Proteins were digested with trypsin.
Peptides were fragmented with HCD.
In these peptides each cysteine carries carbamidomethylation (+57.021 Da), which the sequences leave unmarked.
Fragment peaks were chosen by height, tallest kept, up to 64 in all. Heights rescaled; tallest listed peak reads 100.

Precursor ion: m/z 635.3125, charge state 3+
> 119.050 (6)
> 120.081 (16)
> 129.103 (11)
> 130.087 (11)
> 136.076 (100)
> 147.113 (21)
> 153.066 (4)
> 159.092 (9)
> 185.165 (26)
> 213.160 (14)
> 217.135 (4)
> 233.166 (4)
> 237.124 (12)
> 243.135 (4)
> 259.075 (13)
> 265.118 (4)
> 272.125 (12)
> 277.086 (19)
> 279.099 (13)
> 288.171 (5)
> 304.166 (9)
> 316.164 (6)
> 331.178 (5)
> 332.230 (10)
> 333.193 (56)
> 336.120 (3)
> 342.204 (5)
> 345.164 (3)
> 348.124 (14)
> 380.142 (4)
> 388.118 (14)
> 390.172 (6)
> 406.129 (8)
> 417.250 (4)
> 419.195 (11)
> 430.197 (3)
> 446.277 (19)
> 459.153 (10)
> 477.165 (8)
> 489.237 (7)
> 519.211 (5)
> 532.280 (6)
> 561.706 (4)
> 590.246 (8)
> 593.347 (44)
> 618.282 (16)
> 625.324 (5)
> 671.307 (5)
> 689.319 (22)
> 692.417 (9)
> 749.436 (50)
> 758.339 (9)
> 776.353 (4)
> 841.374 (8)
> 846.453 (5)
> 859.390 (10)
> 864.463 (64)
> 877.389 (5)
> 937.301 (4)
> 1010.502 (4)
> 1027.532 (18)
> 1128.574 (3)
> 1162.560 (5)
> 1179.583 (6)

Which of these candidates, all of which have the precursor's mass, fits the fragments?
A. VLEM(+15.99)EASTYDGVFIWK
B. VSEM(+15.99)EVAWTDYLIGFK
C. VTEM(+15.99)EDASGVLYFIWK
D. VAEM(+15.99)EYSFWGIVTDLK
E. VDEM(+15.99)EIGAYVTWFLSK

VLEM(+15.99)EASTYDGVFIWK, candidate A. A count of matched b and y ions gives 15 for A, 1 for B, 4 for C, 2 for D and 1 for E.

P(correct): 99%
What each peak is:
- y1 +K, 147.113
- y2 +W, 333.193
- y3 +I, 446.277
- y4 +F, 593.347
- y5 +V, 692.417
- y6 +G, 749.436
- y7 +D, 864.463
- y8 +Y, 1027.532
- y9 +T, 1128.574
- b2 +VL, 213.160
- b3 +E, 342.204
- b4 +M(+15.99), 489.237
- b5 +E, 618.282
- b6 +A, 689.319
- b7 +S, 776.353
- y1-H2O, 129.103
- y1-NH3, 130.087
- y2-NH3, 316.164
- y7-H2O, 846.453
- y8-NH3, 1010.502
- b6-CH4SO, 625.324
- b6-H2O, 671.307
- b7-H2O, 758.339
- b8-H2O, 859.390
- a2, 185.165
- internal TY-CO, 237.124
- internal LE, 243.135
- internal EM(+15.99)-H2O, 259.075
- internal TY, 265.118
- internal DGV, 272.125
- internal EM(+15.99), 277.086
- internal YD, 279.099
- internal GVF, 304.166
- internal YDG, 336.120
- internal M(+15.99)EA, 348.124
- internal EM(+15.99)E-H2O, 388.118
- internal LEM(+15.99), 390.172
- internal EM(+15.99)E, 406.129
- internal GVFI, 417.250
- internal DGVF, 419.195
- internal EM(+15.99)EA, 477.165
- internal LEM(+15.99)E, 519.211
- immonium F, 120.081
- immonium Y, 136.076
- immonium W, 159.092